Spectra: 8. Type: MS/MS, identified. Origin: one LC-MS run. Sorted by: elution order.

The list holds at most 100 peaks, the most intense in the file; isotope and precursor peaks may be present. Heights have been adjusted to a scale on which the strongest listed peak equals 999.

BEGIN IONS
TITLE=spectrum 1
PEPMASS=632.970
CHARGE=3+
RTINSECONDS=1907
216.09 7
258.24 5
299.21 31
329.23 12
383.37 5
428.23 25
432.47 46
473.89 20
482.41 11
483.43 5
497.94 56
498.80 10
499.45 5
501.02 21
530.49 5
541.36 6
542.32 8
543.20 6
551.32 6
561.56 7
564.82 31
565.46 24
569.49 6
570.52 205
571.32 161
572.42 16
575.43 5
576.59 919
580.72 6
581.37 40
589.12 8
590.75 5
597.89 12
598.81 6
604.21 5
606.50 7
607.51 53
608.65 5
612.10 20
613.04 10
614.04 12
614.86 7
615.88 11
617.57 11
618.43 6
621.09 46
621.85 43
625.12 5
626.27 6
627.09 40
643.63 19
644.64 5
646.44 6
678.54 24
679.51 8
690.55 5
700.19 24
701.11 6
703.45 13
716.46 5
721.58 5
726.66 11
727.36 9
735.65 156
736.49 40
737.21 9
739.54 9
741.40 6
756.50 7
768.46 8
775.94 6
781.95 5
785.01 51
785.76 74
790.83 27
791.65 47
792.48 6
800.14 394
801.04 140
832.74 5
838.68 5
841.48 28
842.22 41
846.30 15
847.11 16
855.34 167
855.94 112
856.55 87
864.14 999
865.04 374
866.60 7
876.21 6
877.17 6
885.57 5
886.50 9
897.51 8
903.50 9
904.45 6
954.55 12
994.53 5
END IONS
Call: GIQENTLFMPFHYGDK
Confidence: confident, 99%
Formula: C87H125N21O25S
Intensity explained: 57%
Backbone bonds with an ion: 6 of 15
Peak annotations:
y14++: 864.14
y14+++: 576.59
y13++: 800.14
y14-NH3++ or y14-H2O++: 855.34
y12++: 735.65
y8++: 497.94
y7++: 432.47
p-H2O+++: 627.09
b3+: 299.21
y13-H2O++: 790.83
b4+: 428.23
y11++: 678.54

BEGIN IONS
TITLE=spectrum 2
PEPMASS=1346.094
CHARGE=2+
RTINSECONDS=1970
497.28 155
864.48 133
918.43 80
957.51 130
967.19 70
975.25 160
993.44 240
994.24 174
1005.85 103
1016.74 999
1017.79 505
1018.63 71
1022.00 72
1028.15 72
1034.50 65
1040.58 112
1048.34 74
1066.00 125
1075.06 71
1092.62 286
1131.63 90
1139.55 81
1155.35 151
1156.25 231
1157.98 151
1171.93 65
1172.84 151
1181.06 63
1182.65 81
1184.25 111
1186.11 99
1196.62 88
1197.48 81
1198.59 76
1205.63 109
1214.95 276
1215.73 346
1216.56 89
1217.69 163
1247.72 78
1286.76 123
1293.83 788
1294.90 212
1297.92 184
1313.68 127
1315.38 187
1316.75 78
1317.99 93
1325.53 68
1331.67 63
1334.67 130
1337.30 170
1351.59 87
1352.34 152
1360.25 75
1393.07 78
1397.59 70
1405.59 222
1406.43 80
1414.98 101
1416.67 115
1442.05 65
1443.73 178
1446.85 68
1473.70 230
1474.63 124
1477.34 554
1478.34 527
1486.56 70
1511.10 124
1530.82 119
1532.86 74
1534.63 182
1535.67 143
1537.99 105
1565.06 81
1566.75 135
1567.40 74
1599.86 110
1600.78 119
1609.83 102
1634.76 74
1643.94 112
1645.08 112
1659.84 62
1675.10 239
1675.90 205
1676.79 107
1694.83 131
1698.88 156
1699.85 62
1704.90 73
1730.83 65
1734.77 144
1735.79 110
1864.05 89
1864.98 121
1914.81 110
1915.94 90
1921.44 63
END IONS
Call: AEM[Oxidation]AAAPAVETVEAEIVEDDQDDEK
Confidence: confident, 99%
Formula: C110H175N27O49S
Intensity explained: 24%
Backbone bonds with an ion: 11 of 24
From protein: DUF4064 domain-containing protein (B2M23_20630, A0AAC9W4L5)
Protein's organism: Eubacterium limosum
Peak annotations:
y9+: 1092.62
y8+: 993.44
y12+: 1405.59
y13+: 1534.63
p-H2O++: 1337.30
b17+: 1698.88
y22++: 1172.84
y15+: 1734.77
y13+ isotope: 1535.67
y7+: 864.48
b10+: 957.51
y11+: 1334.67
y19++: 1066.00
b13+: 1286.76
y16+ isotope: 1864.98
b16+ isotope: 1600.78
b11-H2O+: 1040.58
y15+ isotope: 1735.79
b16+: 1599.86
y10+: 1205.63
y16+: 1864.05
b12-H2O+: 1139.55
y12+ isotope: 1406.43
y11-H2O+: 1316.75
b15+: 1486.56
b17+ isotope: 1699.85

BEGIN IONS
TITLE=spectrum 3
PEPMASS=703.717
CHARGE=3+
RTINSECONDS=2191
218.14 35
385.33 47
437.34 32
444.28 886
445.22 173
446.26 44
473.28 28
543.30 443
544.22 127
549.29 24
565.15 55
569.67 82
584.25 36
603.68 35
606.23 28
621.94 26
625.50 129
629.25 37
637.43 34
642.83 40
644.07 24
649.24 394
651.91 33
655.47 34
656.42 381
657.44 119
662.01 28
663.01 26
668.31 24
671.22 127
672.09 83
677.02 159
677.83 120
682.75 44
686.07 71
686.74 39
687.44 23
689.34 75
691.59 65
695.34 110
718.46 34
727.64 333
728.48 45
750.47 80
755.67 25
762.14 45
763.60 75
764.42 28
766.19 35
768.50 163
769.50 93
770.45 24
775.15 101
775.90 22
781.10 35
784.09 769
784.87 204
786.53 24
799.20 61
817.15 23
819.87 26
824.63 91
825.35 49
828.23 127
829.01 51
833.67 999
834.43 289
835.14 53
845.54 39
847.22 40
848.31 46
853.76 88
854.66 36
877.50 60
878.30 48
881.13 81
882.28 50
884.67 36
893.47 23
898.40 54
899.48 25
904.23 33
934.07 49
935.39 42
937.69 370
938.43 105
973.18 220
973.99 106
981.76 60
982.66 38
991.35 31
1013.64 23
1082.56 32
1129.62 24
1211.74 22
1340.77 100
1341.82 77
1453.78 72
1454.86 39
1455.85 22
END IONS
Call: EIIVEAINVDEDLIVPEAK
Confidence: confident, 99%
Formula: C94H157N21O33
Intensity explained: 60%
Backbone bonds with an ion: 13 of 18
From protein: Acyl carrier protein (B2M23_15185, A0A0U3FHD9)
Protein's organism: Eubacterium limosum
Peak annotations:
b15++: 833.67
y4+: 444.28
b14++: 784.09
y5+: 543.30
y6+: 656.42
b17-H2O++: 937.69
b13++: 727.64
b18-H2O++: 973.18
y4+ isotope: 445.22
b7+: 768.50
y5+ isotope: 544.22
b12++ or y12++: 671.22
y15++: 828.23
y6+ isotope: 657.44
b14-H2O++: 775.15
b12+: 1340.77
y7+: 769.50
b15-H2O++: 824.63
b7-H2O+: 750.47
y14++: 763.60
b13+: 1453.78
y16++: 877.50
y17++: 934.07
y8+: 884.67
y2+: 218.14
b6-H2O+: 637.43
b6+: 655.47
b4-H2O+: 437.34
y7+ isotope: 770.45
y9+: 1013.64

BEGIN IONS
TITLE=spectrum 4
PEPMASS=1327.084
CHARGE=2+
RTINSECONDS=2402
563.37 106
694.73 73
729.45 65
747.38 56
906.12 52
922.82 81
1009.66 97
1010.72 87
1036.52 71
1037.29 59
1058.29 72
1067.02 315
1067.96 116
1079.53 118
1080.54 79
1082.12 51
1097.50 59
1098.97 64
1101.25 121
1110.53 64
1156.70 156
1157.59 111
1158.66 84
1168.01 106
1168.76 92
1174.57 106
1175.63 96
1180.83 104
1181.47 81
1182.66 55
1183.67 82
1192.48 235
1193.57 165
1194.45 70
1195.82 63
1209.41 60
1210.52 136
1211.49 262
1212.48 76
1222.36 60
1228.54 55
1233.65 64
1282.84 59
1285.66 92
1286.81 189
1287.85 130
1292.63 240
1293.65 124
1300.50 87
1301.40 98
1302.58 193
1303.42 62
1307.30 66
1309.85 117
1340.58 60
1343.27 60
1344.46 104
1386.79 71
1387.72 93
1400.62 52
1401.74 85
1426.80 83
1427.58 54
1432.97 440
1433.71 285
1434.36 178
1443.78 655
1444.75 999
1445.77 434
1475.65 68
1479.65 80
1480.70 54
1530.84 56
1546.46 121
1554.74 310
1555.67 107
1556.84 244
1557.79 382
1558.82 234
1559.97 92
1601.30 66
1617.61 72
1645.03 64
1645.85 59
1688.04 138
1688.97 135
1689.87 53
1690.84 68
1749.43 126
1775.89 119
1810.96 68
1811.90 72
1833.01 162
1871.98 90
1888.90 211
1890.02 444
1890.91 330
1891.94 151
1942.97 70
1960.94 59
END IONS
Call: TSMSDGWGGSMIGTEFSDIMYGVPK
Confidence: confident, 99%
Formula: C115H173N27O39S3
Intensity explained: 21%
Backbone bonds with an ion: 8 of 24
Peak annotations:
y13+: 1443.78
y14+: 1556.84
b12-H2O+: 1192.48
y18+: 1888.90
b12-H2O+ isotope: 1193.57
y10+: 1156.70
b12+: 1210.52
b11-H2O+: 1079.53
y10+ isotope: 1157.59
y5+: 563.37
y9+: 1009.66
y11+: 1285.66
y18-NH3+: 1871.98
b15-H2O+: 1479.65
b11-H2O+ isotope: 1080.54
y12+: 1386.79
a14+: 1340.58
b11+: 1097.50
b7-H2O+: 747.38
b15-H2O+ isotope: 1480.70

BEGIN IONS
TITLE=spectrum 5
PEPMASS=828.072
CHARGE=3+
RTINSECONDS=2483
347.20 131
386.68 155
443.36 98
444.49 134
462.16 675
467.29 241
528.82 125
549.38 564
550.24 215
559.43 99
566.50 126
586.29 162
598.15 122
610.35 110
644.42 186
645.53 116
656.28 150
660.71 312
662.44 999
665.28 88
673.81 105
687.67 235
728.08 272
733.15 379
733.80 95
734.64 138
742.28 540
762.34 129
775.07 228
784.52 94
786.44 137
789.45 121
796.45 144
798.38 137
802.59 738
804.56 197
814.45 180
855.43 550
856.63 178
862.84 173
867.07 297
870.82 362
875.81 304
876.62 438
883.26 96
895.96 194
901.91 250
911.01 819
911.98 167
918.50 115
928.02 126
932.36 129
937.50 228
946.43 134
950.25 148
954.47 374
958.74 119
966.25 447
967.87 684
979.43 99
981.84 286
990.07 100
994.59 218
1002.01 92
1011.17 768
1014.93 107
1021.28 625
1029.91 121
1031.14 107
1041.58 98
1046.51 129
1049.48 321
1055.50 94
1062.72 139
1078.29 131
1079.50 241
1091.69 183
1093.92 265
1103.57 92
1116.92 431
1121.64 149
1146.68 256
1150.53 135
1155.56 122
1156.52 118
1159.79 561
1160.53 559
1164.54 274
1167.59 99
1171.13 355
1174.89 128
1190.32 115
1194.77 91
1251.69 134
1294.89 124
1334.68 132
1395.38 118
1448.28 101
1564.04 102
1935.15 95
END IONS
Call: TAEGQAALIVSFMEDDAALSDSIK
Confidence: confident, 99%
Formula: C106H172N26O40S
Intensity explained: 38%
Backbone bonds with an ion: 12 of 23
From protein: MFS transporter (B2M23_17645, A0AAC9QWU7)
Protein's organism: Eubacterium limosum
Peak annotations:
y6+: 662.44
b18++: 911.01
b20++: 1011.17
b19++: 967.87
y4+: 462.16
y5+: 549.38
b23-H2O++: 1159.79
b9+: 855.43
b8+: 742.28
b10+: 954.47
y16++: 870.82
b13++: 660.71
b17++: 875.81
y22-H2O++: 1146.68
b18-H2O++: 901.91
y5+ isotope: 550.24
y15++: 814.45
y20++: 1062.72
y3+: 347.20
y22++: 1155.56
b11+: 1041.58
b20-H2O++: 1002.01

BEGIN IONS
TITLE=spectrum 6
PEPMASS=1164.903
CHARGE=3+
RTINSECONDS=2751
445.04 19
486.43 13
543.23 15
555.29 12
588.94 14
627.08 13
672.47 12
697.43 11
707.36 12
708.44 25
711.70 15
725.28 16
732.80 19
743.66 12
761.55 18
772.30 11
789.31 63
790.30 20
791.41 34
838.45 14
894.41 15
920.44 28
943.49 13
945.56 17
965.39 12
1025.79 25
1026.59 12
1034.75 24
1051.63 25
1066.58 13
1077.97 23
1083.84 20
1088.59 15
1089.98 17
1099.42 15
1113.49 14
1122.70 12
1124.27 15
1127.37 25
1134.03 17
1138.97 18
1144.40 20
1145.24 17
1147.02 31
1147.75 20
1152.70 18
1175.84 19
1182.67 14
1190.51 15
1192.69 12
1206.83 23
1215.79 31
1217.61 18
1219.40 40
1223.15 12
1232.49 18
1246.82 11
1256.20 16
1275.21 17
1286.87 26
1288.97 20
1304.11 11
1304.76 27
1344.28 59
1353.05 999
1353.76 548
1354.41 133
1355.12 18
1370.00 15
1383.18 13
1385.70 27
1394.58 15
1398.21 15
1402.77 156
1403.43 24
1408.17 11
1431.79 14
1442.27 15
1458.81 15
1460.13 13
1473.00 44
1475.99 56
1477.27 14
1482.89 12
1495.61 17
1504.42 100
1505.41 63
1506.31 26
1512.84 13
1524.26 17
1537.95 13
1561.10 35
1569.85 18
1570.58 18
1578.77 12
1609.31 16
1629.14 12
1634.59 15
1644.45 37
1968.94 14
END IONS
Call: AGVEEGM[Oxidation]VPGGGSAFIETLDKVDALIETLEGDEK
Confidence: confident, 99%
Formula: C150H242N36O57S
Intensity explained: 33%
Backbone bonds with an ion: 5 of 33
From protein: Chaperonin GroEL (groEL, A0AAC9W3R0)
Protein's organism: Eubacterium limosum
Peak annotations:
y26++: 1353.05
y29++: 1504.42
b8+: 789.31
y7+: 791.41
b14+: 1215.79
y8+: 920.44
b8+ isotope: 790.30

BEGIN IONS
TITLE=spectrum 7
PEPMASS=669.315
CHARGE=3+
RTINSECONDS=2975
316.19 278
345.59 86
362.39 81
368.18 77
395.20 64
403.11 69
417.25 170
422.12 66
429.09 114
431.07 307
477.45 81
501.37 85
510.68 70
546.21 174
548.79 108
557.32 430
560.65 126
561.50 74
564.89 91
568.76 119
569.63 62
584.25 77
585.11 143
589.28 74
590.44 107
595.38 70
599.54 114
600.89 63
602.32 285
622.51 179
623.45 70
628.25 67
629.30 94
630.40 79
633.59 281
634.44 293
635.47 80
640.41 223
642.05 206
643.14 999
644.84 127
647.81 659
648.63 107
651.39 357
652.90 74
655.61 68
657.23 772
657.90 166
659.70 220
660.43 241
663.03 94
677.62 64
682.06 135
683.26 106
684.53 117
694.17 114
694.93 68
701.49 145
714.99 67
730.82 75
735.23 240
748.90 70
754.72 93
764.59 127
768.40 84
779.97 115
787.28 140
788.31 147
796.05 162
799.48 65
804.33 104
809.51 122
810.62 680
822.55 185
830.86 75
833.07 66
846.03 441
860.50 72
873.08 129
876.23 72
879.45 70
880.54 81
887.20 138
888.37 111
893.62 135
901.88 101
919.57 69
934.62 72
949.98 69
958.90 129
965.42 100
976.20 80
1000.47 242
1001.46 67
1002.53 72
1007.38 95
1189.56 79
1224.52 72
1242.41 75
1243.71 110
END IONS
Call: ELDMLVDAILESMETPEA
Confidence: fairly confident, 90%
Formula: C85H140N18O33S2
Intensity explained: 17%
Backbone bonds with an ion: 8 of 17
From protein: FprA family A-type flavoprotein (B2M23_14785, A0AAC9QWE3)
Protein's organism: Eubacterium limosum
Peak annotations:
b15++: 846.03
b10++: 557.32
b5+: 602.32
y3+: 316.19
b9+: 1000.47
y5+: 546.21
y4+: 417.25
b6+: 701.49
b17++: 958.90
b5-H2O+: 584.25
b13++: 730.82
b17-H2O++: 949.98
b9+ isotope: 1001.46

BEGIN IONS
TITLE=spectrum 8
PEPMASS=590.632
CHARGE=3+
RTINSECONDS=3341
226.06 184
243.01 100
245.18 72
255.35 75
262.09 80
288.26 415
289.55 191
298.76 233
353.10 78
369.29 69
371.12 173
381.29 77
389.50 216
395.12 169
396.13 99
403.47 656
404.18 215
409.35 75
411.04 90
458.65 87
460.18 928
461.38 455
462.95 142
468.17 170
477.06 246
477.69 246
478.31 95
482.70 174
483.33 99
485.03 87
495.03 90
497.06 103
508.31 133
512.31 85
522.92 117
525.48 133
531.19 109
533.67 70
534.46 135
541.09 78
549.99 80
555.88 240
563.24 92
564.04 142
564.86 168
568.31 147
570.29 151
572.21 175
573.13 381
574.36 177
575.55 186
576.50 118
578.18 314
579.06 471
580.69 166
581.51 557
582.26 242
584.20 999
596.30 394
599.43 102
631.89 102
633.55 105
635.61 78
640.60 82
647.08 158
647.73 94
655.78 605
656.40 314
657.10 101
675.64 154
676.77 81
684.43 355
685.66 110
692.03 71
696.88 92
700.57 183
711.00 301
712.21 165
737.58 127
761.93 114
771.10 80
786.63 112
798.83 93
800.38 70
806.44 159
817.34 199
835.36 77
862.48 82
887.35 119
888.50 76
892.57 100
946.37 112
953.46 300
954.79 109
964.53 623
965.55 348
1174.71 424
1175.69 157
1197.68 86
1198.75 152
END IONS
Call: QAGNPQPIFDEIGDLR
Confidence: confident, 99%
Formula: C77H120N22O26
Intensity explained: 37%
Backbone bonds with an ion: 9 of 15
Peak annotations:
y4+: 460.18
y3+ or b8++: 403.47
y8+: 964.53
b12++: 655.78
y10+: 1174.71
y2+: 288.26
b6+: 596.30
y5+: 573.13
b13++: 684.43
y8+ isotope: 965.55
b9+: 953.46
y7+: 817.34
y12++: 700.57
y8++: 482.70
b4+: 371.12
b5+: 468.17
b8+: 806.44
y10+ isotope: 1175.69
b11++: 599.43
b11+: 1197.68
b4-H2O+: 353.10
y7++: 409.35
y7-NH3+: 800.38

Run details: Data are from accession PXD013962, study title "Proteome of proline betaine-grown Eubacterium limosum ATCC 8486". Derived from Eubacterium limosum. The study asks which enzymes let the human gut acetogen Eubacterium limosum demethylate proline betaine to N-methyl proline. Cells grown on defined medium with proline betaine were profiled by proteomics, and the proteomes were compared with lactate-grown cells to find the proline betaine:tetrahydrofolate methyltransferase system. Experimental condition: strain: ATCC 8486; material: cells; medium: defined medium with 50 mM proline betaine; treatment: growth substrate proline betaine. Digestion enzyme: trypsin. Acquired on Orbitrap Fusion. Fragments were measured at unit resolution, so match them within 0.5 m/z.